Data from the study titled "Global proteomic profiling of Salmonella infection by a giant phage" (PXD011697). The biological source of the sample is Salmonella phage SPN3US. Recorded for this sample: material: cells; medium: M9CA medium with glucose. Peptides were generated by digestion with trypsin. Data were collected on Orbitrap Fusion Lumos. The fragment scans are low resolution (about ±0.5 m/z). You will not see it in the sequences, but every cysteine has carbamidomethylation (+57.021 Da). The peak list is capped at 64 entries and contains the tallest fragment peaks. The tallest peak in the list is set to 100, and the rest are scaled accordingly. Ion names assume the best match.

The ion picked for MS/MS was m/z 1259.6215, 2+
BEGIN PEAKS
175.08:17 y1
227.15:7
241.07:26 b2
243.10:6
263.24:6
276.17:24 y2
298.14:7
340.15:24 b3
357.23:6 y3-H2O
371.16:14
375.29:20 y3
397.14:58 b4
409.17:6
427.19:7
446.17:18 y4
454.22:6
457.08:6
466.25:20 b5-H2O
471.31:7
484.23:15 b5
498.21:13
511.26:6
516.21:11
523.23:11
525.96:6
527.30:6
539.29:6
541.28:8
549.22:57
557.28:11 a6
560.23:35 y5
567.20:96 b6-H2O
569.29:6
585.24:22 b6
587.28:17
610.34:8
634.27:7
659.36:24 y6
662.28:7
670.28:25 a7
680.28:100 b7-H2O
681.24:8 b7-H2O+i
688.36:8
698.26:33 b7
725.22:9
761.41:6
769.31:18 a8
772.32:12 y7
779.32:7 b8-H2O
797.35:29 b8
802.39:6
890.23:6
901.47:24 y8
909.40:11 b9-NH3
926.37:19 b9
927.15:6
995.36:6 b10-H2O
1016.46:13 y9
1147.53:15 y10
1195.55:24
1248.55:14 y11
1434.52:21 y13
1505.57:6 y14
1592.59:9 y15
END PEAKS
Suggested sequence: (+26)-VDVGSTLVESAGETMDEIVNAVTR (prob. 0.90)
PTMs: an acetaldehyde adduct on the N-terminus; Monoisotopic mass: 2517.2268 Da; Cleavages seen: 21 of 23; Precursor neutral mass: 2517.228 Da